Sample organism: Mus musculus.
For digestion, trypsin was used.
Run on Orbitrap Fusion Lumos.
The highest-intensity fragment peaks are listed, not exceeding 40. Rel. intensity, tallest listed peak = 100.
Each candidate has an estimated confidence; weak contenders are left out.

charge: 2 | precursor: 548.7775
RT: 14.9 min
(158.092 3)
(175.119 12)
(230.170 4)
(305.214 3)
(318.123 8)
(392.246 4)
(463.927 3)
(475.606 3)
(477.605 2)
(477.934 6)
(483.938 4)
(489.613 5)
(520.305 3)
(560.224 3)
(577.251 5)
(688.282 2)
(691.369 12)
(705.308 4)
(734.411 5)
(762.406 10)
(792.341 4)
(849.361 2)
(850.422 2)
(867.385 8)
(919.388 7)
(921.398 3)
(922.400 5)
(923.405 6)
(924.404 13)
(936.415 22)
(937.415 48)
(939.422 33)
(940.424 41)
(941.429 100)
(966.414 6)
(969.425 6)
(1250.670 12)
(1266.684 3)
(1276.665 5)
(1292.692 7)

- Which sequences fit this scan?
  1) (+304.21)-SQGGGAC(+57.02)R	high

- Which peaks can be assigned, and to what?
  y1-NH3+	158.092
y1+	175.119
intact tag	305.214
y2-NH3+	318.123
b1+	392.246
b2+	520.305
y6-NH3+	560.224
y6+	577.251
y7-NH3+	688.282
b5+	691.369
y7+	705.308
a6+	734.411
b6+	762.406

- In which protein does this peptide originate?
  Latent-transforming growth factor beta-binding protein 3 (Ltbp3, Q61810), residues 733 to 740; number of other genes with the same peptide: 1.